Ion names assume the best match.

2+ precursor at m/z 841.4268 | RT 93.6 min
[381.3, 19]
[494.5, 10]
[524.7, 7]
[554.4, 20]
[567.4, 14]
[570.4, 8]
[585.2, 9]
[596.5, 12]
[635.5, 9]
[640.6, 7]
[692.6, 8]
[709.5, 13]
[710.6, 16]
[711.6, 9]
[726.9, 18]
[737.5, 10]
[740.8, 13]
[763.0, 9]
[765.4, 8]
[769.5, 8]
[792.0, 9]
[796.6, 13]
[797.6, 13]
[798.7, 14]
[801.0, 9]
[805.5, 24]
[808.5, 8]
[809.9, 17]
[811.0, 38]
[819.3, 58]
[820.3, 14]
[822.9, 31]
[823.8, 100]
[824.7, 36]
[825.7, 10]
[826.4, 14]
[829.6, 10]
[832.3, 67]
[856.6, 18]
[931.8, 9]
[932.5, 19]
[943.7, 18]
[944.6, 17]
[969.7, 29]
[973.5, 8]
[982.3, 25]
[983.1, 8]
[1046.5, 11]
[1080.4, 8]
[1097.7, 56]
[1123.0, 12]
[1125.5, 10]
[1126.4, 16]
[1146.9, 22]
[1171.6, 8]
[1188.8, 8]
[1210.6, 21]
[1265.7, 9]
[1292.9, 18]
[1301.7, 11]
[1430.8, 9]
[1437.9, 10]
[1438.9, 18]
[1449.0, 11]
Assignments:
381.3  y3
494.5  y4
567.4  b5-H2O
585.2  b5
709.5  y6
808.5  b7-H2O
826.4  b7
832.3  prec-H2O++
856.6  y7
969.7  y8
973.5  b8
1097.7  y9
1171.6  b10-NH3
1188.8  b10
1210.6  y10
1301.7  b11
1430.8  b12-H2O
1437.9  y12
Possible peptides:
#1 EDQVIQLM[Oxidation]NTIFSK [firm]
Modified residues: oxidation on M8 | Chemical formula: C73H120N18O25S | Matched intensity: 30% | Cleavages seen: 8 of 13 | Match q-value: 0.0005 | Protein match: Dolichyl-diphosphooligosaccharide--protein glycosyltransferase subunit 2 (Rpn2, Q9DBG6) | Residues: 230-243 | Taxon: Mus musculus | Neutral mass: 1680.839 Da | Order not fixed by the main ion series: E1-D2, Q3-V4, N9-T10, F12-K14

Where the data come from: The sample under study is from Mus musculus. Sample conditions: strain: TtT/GF; material: cultured cells; silac mix: vehicle (light) and TGFβ (heavy); fraction: fraction 2. Digestion protease: trypsin. Spectra from LTQ Orbitrap. Fragment m/z values are accurate only to about 0.5.